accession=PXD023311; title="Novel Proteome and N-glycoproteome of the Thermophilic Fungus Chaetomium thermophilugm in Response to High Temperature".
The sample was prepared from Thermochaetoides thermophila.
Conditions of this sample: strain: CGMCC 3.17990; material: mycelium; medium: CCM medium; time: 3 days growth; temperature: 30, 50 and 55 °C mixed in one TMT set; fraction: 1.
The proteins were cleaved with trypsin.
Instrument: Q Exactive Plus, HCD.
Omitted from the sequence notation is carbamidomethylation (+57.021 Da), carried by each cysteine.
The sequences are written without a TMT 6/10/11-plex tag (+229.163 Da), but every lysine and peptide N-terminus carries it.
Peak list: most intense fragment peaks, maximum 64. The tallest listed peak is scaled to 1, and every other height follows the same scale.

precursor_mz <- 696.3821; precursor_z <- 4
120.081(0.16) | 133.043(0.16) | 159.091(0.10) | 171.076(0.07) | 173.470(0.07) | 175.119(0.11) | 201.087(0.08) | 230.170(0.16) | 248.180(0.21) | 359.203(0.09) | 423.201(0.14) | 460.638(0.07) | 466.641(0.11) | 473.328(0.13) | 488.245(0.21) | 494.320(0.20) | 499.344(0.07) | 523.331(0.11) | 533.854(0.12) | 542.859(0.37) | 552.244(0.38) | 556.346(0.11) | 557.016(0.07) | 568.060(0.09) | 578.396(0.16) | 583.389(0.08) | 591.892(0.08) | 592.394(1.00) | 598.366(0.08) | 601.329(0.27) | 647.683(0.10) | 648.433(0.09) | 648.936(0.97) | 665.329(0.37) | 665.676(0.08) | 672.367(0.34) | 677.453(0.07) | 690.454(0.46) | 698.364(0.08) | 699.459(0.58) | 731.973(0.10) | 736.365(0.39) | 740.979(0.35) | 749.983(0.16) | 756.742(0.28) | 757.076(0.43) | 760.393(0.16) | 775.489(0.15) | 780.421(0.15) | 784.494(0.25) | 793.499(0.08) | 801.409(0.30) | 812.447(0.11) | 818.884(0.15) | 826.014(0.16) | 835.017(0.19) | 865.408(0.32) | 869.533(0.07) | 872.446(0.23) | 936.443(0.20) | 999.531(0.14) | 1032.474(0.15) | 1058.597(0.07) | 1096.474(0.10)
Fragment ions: y1 at 175.119, y3 at 423.201, y4 at 552.244, y5 at 665.329, y6 at 736.365, y7 at 865.408, y8 at 936.443, y9 at 1096.474, b5^2 at 499.344, b6^2 at 542.859, b7^2 at 592.394, b8^2 at 648.936, b9^2 at 699.459, b10^2 at 749.983, b11^2 at 793.499, y3-CH4SO at 359.203, y4-CH4SO at 488.245, y5-CH4SO at 601.329, y6-CH4SO at 672.367, y7-CH4SO at 801.409, y8-CH4SO at 872.446, y9-CH4SO at 1032.474, b6-H2O^2 at 533.854, b7-H2O^2 at 583.389, b9-H2O^2 at 690.454, b10-H2O^2 at 740.979, b11-H2O^2 at 784.494, b12-H2O^2 at 835.017, int AE at 201.087, immonium C(cam) at 133.043, tag ion at 230.170
Candidates, best first: {"LKPVTSVLTTSTCAEAIETM(ox)R": "99%"}
Elemental formula: C113[13C]8H210N28[15N]2O39S2
Bond coverage: 15 of 20
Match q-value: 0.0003
Protein's organism: Chaetomium thermophilum
Stretches of unproven order: L1-T5, T19-M20